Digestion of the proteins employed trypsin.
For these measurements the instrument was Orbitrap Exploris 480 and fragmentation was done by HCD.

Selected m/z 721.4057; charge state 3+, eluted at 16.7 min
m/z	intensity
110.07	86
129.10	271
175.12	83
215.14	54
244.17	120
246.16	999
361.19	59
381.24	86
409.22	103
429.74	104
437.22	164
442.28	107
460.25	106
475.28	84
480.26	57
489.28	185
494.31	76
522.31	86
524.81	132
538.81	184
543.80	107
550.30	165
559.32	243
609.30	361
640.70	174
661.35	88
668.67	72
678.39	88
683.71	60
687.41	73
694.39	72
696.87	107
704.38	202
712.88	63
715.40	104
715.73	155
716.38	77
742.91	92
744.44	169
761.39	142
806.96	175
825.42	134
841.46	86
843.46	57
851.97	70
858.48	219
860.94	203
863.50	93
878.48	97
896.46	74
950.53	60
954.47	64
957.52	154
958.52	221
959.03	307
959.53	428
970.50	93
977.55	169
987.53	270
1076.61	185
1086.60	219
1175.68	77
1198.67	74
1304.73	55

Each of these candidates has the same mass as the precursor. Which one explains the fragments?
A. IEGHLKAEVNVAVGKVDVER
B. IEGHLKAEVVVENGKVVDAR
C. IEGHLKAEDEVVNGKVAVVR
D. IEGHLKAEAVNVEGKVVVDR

Candidate B. The matched b and y ions number 10 for A, 26 for B, 8 for C and 8 for D.

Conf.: 99%
Assignments:
| m/z | ion |
|---|---|
| 175.12 | y1 |
| 246.16 | y2 |
| 361.19 | y3 |
| 460.25 | y4 |
| 559.32 | y5 |
| 687.41 | y6 |
| 744.44 | y7 |
| 858.48 | y8 |
| 429.74 | y8²⁺ |
| 987.53 | y9 |
| 1086.60 | y10 |
| 543.80 | y10²⁺ |
| 742.91 | y14²⁺ |
| 806.96 | y15²⁺ |
| 863.50 | y16²⁺ |
| 640.70 | y18³⁺ |
| 683.71 | y19³⁺ |
| 437.22 | b4 |
| 550.30 | b5 |
| 878.48 | b8 |
| 977.55 | b9 |
| 489.28 | b9²⁺ |
| 1076.61 | b10 |
| 538.81 | b10²⁺ |
| 1175.68 | b11 |
| 1304.73 | b12 |
| 851.97 | b16²⁺ |
| 959.03 | b18²⁺ |
| 841.46 | y8-NH3 |
| 970.50 | y9-NH3 |
| 959.53 | b9-H2O |
| 843.46 | b16-NH3²⁺ |
| 215.14 | a2 |
| 409.22 | a4 |
| 715.40 | precursor-H2O³⁺ |
| 715.73 | precursor-NH3³⁺ |
| 110.07 | imm. H |